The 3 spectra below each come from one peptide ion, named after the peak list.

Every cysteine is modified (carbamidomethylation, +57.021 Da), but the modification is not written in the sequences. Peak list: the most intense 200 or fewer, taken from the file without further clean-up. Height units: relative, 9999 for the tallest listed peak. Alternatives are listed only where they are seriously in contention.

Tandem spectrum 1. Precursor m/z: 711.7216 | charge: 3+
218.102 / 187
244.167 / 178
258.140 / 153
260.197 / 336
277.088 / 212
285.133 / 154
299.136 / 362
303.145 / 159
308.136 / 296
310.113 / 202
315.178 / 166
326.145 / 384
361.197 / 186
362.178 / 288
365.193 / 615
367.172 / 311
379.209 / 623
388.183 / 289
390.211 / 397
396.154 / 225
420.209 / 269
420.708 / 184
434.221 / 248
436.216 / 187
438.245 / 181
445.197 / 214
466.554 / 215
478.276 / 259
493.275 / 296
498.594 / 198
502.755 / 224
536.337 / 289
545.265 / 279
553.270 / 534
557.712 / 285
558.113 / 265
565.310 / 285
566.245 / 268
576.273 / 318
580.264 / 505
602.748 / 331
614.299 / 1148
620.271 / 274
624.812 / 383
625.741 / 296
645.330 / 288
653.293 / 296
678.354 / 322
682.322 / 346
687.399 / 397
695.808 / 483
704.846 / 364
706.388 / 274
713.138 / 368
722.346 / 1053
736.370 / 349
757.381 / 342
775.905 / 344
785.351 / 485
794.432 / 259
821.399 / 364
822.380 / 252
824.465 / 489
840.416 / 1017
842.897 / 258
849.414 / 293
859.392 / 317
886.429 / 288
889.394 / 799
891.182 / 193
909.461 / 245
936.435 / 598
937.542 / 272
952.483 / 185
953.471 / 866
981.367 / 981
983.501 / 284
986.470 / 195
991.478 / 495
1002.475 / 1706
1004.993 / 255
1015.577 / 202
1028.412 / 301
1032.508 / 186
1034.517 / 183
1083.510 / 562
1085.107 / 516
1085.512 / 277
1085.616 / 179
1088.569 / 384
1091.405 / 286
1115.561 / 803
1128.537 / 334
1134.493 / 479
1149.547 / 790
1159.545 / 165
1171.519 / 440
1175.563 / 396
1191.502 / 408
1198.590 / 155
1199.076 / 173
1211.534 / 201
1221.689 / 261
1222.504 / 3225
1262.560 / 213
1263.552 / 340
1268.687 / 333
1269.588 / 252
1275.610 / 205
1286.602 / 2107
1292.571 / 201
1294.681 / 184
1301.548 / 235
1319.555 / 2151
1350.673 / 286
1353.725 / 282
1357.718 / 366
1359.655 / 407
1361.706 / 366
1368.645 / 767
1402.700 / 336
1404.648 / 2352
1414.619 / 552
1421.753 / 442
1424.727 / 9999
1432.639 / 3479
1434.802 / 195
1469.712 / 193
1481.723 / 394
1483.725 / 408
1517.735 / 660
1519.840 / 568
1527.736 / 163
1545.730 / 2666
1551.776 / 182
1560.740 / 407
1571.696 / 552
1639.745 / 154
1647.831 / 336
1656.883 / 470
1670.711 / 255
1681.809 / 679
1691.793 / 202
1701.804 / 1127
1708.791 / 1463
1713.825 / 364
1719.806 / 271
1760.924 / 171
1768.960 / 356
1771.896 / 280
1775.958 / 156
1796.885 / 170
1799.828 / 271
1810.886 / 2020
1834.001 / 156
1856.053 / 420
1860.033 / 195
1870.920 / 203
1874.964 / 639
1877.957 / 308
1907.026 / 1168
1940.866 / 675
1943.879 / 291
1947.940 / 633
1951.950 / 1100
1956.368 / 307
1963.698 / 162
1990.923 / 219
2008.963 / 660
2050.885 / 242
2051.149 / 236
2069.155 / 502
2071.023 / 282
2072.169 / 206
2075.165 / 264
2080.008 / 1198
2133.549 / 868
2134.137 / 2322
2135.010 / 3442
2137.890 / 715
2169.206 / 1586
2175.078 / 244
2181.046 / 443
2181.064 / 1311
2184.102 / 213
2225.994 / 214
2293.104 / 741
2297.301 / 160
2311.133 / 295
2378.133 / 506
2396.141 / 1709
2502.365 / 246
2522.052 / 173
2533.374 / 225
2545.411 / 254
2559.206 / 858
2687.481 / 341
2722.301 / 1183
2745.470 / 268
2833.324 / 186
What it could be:
* NLHLTSVM(ox)GNIIHAQLDIK, 90%
Formula: C93H157N27O28S | Bond coverage: 8 of 18 | Source protein: Histone-lysine N-methyltransferase SETD1A (Setd1a, E9PYH6) | Residues: 154-172 | Protein's organism: Mus musculus | Residues the ladder does not order: N1-H3, T5-M8, G9-N10, A14-D17, I18-K19
Interpreted peaks:
260.197,y2 +IK
687.399,y6
824.465,y7 +H
937.542,y8 +I
1221.689,y11 +GNI
1768.960,y16
365.193,b3 +NLH
478.276,b4 +L
1083.510,b10

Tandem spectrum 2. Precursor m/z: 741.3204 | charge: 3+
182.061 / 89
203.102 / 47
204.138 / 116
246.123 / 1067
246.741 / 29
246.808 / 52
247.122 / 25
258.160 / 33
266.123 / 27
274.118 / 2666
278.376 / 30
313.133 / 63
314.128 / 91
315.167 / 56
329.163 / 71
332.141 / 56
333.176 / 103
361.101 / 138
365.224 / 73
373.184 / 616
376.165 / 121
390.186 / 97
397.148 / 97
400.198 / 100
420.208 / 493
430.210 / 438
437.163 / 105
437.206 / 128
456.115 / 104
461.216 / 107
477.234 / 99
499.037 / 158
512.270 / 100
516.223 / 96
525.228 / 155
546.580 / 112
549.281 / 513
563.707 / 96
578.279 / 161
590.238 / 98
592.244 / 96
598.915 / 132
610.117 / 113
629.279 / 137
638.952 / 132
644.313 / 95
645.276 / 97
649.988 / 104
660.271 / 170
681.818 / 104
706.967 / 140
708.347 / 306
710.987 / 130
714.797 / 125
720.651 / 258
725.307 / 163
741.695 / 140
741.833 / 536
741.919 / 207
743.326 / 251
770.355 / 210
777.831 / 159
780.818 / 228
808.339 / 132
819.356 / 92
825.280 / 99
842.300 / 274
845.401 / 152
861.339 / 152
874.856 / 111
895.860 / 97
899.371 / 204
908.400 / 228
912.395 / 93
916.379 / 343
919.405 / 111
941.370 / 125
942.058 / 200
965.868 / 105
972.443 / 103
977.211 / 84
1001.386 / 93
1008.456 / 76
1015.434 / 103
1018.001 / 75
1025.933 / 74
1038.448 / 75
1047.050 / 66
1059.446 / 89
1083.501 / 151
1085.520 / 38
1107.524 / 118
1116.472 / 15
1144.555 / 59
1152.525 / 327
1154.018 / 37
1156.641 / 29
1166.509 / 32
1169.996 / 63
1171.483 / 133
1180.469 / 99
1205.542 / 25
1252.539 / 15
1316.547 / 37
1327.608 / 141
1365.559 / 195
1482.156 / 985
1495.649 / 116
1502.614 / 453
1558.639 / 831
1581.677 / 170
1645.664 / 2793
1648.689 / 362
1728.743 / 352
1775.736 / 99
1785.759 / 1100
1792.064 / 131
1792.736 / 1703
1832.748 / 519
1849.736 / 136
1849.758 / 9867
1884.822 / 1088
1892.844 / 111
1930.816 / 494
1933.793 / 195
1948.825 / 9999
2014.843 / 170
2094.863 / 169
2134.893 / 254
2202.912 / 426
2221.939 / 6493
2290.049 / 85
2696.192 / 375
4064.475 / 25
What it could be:
* SWVGFSGGQHHTVCM(ox)DSEGK, 99%
Formula: C93H136N28O32S2 | Bond coverage: 11 of 19 | Source protein: Regulator of chromosome condensation (Rcc1, Q8VE37) | Residues: 295-314 | Protein's organism: Mus musculus | Residues the ladder does not order: G7-H10, H11-T12, C14-D16, E18-K20
Interpreted peaks:
333.176,y3 +EGK
420.208,y4 +S
842.300,y7 +CM(ox)D
941.370,y8 +V
590.238,y10++ +HT
1558.639,y14
1645.664,y15 +S
1792.736,y16 +F
1849.758,y17 +G
1948.825,y18 +V
2134.893,y19 +W
274.118,b2 +SW
373.184,b3 +V
430.210,b4 +G
315.167,y3-H2O
825.280,y7-NH3
1252.539,y11-CH4SO
1581.677,y15-CH4SO
1728.743,y16-CH4SO
1785.759,y17-CH4SO
916.379,y17-H2O++
1884.822,y18-CH4SO
1930.816,y18-H2O
1059.446,y19-NH3++
681.818,b13-H2O++
1001.386,b18-NH3++
246.123,a2
2221.939,precursor
266.123,int QH

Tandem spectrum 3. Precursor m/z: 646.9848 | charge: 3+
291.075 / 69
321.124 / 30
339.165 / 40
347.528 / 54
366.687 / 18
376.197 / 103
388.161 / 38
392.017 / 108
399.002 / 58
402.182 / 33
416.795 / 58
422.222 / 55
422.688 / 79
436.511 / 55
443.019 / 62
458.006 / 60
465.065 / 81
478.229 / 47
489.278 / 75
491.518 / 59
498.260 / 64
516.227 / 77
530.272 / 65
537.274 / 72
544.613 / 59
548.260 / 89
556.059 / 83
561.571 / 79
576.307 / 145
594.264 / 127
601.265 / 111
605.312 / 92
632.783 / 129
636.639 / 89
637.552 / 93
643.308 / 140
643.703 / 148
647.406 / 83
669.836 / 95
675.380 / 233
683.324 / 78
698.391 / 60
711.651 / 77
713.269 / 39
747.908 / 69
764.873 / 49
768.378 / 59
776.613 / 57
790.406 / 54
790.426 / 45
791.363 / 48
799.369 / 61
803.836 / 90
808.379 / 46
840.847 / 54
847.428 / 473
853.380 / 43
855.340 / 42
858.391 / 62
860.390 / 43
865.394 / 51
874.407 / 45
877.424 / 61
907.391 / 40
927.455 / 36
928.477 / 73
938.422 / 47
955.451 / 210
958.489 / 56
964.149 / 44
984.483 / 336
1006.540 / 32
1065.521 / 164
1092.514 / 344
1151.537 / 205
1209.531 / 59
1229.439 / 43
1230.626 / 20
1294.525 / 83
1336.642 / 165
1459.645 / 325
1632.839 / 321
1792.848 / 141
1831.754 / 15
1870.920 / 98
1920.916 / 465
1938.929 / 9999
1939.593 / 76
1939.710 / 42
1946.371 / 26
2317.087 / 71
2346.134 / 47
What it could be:
* FCHRPSGLHGDVSLSNR, 90%
Formula: C81H127N29O25S | Bond coverage: 9 of 16 | Source protein: Speckle targeted PIP5K1A-regulated poly(A) polymerase (Tut1, Q8R3F9) | Residues: 374-390 | Protein's organism: Mus musculus | Residues the ladder does not order: F1-C2, H3-R4, P5-L8, S15-R17
Interpreted peaks:
376.197,y3 +SNR
489.278,y4 +L
576.307,y5 +S
675.380,y6 +V
790.406,y7 +D
847.428,y8 +G
984.483,y9 +H
669.836,y13++
544.613,y15+++ +HR
601.265,b4
955.451,b8
478.229,b8++
1092.514,b9 +H
632.783,b11++ +GD
938.422,b8-NH3
874.407,b16-NH3++
927.455,a8
1938.929,precursor

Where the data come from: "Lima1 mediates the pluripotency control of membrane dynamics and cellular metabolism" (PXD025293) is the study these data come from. Sample species: Mus musculus. The study examines the role of Lima1 in mouse embryos and pluripotent stem cells, including its control by the naive pluripotency circuit and its function in membrane blebbing and mitochondrial energetics. This proteomics dataset identifies potential Lima1 interactors by proximity-dependent biotinylation followed by enrichment of biotinylated peptides. The protease here was trypsin. The peptides were measured on timsTOF Pro. Processing: isotope clusters collapsed and converted to charge 1; other peaks left as measured.